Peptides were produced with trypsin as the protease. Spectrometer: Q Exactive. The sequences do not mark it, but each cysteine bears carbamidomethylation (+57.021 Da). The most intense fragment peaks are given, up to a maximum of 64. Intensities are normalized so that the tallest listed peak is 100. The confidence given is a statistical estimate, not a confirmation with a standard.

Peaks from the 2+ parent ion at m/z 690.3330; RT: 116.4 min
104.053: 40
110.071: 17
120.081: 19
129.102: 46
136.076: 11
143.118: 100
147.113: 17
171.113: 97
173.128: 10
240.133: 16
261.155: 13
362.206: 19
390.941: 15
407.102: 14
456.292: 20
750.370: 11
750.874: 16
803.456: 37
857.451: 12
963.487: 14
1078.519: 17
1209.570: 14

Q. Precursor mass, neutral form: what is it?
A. Neutral mass = 2 × (m/z − 1.00728) = 1378.651 Da.

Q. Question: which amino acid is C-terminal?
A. That is lysine (K).

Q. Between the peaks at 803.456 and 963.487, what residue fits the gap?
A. The gap comes to 160.031. The residue that fits is cysteine (C) with carbamidomethylation, residue mass 160.031.

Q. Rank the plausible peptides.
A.
* AVMDCLGSALTNK | 0.99

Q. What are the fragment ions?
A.
m/z 143.12: a2
m/z 171.11: b2
m/z 129.10: y1-H2O
m/z 104.05: immonium M
m/z 803.46: y8
m/z 362.21: y3
m/z 1078.52: y10
m/z 147.11: y1
m/z 407.10: internal-MDC
m/z 1209.57: y11
m/z 963.49: y9
m/z 261.16: y2

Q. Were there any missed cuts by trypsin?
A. No, none.